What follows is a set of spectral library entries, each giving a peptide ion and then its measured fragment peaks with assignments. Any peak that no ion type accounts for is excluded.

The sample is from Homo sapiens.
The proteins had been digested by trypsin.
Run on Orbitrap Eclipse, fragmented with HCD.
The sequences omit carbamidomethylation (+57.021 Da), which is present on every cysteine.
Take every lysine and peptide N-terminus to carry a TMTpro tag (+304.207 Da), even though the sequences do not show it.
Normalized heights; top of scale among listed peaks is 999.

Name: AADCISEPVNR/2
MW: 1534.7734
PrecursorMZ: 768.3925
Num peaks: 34
158.09 38 y1-NH3
169.13 63 int. PV-CO
175.12 226 y1
197.13 55 int. PV
272.13 178 y2-NH3
289.16 56 y2
305.21 86 whole tag
311.17 61 int. PVN
347.10 40 int. ADC
348.26 108 a1
376.25 224 b1
447.29 95 b2
468.25 270 y4-NH3
485.28 999 y4
562.31 300 b3
614.32 54 y5
694.35 52 a4
701.35 117 y6
722.34 210 b4
759.39 72 precursor-H2O(2+)
759.88 71 precursor-NH3(2+)
807.43 49 a5
814.44 69 y7
835.43 127 b5
904.45 55 b6-H2O
922.46 120 b6
957.44 71 y8-NH3
974.47 863 y8
1023.51 70 a7
1033.49 100 b7-H2O
1051.50 278 b7
1072.47 45 y9-NH3
1089.49 138 y9
1160.53 204 y10
Probability: 99%

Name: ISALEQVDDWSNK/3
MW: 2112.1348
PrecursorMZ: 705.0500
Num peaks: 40
159.09 764 imm. W
200.14 37 int. QV-CO
228.13 34 int. QV
240.10 179 int. EQ-H2O
243.13 80 int. LE
258.11 100 int. EQ
274.12 83 int. WS
302.11 39 int. DW
305.21 209 whole tag
330.13 67 int. VDD
371.19 30 int. LEQ
390.30 67 a1
418.30 316 b1
451.32 400 y1
458.19 32 int. QVDD
487.32 46 b2-H2O
505.33 202 b2
548.33 72 y2-NH3
548.37 68 a3
558.36 95 b3-H2O
565.36 493 y2
576.37 925 b3
634.38 46 y3-H2O
635.37 88 y3-NH3
652.39 825 y3
661.45 75 a4
689.45 999 b4
790.50 52 a5
818.49 697 b5
838.47 168 y4
918.55 48 a6
946.55 422 b6
953.50 92 y5
1045.62 84 b7
1050.51 45 y6-H2O
1051.50 38 y6-NH3
1068.52 192 y6
1160.64 66 b8
1167.59 38 y7
1275.67 300 b9
Probability: 99%

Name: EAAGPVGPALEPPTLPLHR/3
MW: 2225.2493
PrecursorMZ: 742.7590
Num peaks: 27
110.07 159 imm. H
155.08 174 int. GP
169.10 93 int. PA
175.12 182 y1
226.12 177 int. AGP
243.13 75 int. LE
282.18 52 int. PAL
305.21 287 whole tag
411.22 62 int. PALE
417.25 114 y7(2+)
434.26 151 b1
465.78 187 y8(2+)
505.29 216 b2
522.31 273 y4
576.33 223 b3
615.34 83 b4-H2O
633.35 607 b4
730.41 77 b5
736.45 94 y6
801.48 166 a6
829.47 328 b6
833.50 202 y7
886.49 399 b7
913.52 95 y8-NH3
930.55 999 y8
1059.60 130 y9
1340.77 61 y12
Probability: 99%

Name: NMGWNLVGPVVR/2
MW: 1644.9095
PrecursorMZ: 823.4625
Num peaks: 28
158.09 176 y1-NH3
159.09 688 imm. W
175.12 982 y1
254.15 453 int. VGP
257.16 408 y2-NH3
274.19 168 y2
305.21 780 whole tag
353.22 227 int. VGPV
358.15 191 int. GWN
391.26 238 a1
419.26 949 b1
453.28 238 y4-NH3
470.31 323 y4
510.30 527 y5-NH3
527.33 735 y5
550.30 310 b2
607.32 561 b3
626.40 340 y6
739.48 273 y7
793.40 244 b4
836.50 245 y8-NH3
853.52 269 y8
907.44 999 b5
992.53 163 a6
1020.52 465 b6
1096.62 622 y10
1119.59 207 b7
1227.66 547 y11
Probability: 99%

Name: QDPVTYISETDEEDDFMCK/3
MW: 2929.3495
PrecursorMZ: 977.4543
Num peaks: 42
120.08 45 imm. F
136.08 346 imm. Y
189.09 38 int. SE-CO
199.07 39 int. SE-H2O
201.12 44 int. VT
213.09 30 int. DP
217.08 145 int. SE
237.12 58 int. TY-CO
245.08 58 int. DE
259.09 37 int. EE
265.12 27 int. TY
280.16 106 int. PVT-H2O
298.18 30 int. PVT
305.21 100 whole tag
306.18 27 y2(2+)
328.11 47 int. ETD-H2O
346.12 86 int. ETD
356.11 50 int. DEE-H2O
374.12 36 int. DEE
405.28 33 a1
433.16 38 int. SETD
433.27 149 b1
451.32 326 y1
475.16 25 int. ETDE
548.30 999 b2
611.35 479 y2
645.35 114 b3
716.42 116 a4
742.39 269 y3
744.42 368 b4
827.46 442 b5-H2O
845.46 298 b5
889.46 125 y4
980.53 45 a6
990.52 142 b6-H2O
1004.48 71 y5
1008.53 260 b6
1119.51 101 y6
1121.61 129 b7
1190.63 27 b8-H2O
1208.64 33 b8
1248.55 54 y7
Probability: 99%